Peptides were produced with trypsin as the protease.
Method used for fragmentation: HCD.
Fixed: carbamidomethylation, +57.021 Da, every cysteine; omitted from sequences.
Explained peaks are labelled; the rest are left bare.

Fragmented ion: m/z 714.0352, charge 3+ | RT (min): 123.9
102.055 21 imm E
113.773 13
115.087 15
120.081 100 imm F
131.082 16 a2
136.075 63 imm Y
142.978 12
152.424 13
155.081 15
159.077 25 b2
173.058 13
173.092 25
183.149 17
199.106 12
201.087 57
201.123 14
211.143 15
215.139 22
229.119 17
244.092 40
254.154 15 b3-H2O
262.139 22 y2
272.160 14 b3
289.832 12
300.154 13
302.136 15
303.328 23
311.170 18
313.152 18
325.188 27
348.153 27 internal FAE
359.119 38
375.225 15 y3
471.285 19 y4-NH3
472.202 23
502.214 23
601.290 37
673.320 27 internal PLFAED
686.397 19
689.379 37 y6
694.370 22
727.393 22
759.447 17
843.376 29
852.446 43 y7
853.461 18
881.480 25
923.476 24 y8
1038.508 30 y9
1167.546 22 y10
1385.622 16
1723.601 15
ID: SAITATPLFAEDAYSNLLDK - 90%
Molecular formula: C96H150N22O33 | Intensity explained: 42% | Backbone bonds with an ion: 9 of 19 | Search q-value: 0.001 | Stretches of unproven order: S1-A2, T4-A10, S15-L17, D19-K20